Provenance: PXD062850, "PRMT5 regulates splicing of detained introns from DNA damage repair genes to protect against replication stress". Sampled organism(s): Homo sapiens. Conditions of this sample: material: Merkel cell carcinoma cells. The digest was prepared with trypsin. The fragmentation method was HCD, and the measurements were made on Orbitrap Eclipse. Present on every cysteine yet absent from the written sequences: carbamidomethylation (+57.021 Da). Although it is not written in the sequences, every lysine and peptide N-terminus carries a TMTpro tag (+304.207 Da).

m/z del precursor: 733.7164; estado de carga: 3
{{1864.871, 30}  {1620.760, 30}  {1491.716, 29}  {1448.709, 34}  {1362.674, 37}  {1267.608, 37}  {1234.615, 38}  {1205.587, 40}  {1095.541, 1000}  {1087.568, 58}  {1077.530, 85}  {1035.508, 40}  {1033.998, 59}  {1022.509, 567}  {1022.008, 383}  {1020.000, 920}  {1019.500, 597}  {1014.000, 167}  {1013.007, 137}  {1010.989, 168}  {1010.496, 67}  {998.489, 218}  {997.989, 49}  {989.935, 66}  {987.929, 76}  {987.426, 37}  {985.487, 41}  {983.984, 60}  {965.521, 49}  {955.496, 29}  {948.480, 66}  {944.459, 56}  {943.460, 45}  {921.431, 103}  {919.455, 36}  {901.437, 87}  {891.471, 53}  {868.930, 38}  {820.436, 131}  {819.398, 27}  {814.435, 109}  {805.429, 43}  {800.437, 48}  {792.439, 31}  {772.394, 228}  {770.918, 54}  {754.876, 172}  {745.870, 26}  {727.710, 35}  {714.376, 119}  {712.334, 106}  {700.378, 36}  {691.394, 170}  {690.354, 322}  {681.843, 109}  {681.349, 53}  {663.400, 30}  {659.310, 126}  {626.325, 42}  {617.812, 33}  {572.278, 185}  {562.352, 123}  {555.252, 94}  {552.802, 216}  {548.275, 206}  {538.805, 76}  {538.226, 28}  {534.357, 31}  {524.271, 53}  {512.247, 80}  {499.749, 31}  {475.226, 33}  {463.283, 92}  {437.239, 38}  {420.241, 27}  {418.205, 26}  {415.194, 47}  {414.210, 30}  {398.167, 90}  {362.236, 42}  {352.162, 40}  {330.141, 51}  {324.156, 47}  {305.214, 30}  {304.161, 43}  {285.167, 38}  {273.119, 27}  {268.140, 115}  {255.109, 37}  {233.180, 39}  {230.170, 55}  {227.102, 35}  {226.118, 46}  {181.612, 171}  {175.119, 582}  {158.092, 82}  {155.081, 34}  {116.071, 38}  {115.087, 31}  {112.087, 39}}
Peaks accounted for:
1095.54: y11
175.12: y1
690.35: y13++
772.39: y8
998.49: y10
552.80: b7++
548.28: y11++
572.28: y6
754.88: y14++
691.39: b4
1013.01: b17++
820.44: b5
659.31: y7
562.35: b3
714.38: b10++
814.44: b12++
681.84: y13-NH3++
555.25: y6-NH3
463.28: b2
398.17: internal-PGAGD
901.44: y9
1077.53: y11-H2O
158.09: y1-NH3
1087.57: b7-NH3
770.92: b11++
681.35: y13-H2O++
891.47: b14++
524.27: internal-PPELS
330.14: y3-NH3
324.16: internal-PPE
226.12: internal-PGA
805.43: b12-H2O++
362.24: b1
626.33: y12++
112.09: R-NH3 immonium
285.17: internal-QR
868.93: y16++
437.24: internal-PPEL
1234.62: y12-NH3
1362.67: y13-NH3
919.46: y17++
727.71: precursor-H2O+++
227.10: internal-PE
155.08: internal-PG
475.23: y5
617.81: y12-NH3++
792.44: a5
499.75: y10++
534.36: a3
663.40: a4
305.21: tag ion
1620.76: y15-NH3
414.21: internal-EQR
955.50: b16++
1491.72: y14-NH3
273.12: y2-NH3
819.40: y15++
745.87: y14-H2O++
418.21: y4
Possible identities:
#1 GTVEEQRPPELSPGAGDR (99%)
Modifications: only the fixed ones; Bonds covered: 16 of 17; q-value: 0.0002; Organism: Homo sapiens; Measured neutral mass: 2198.127 Da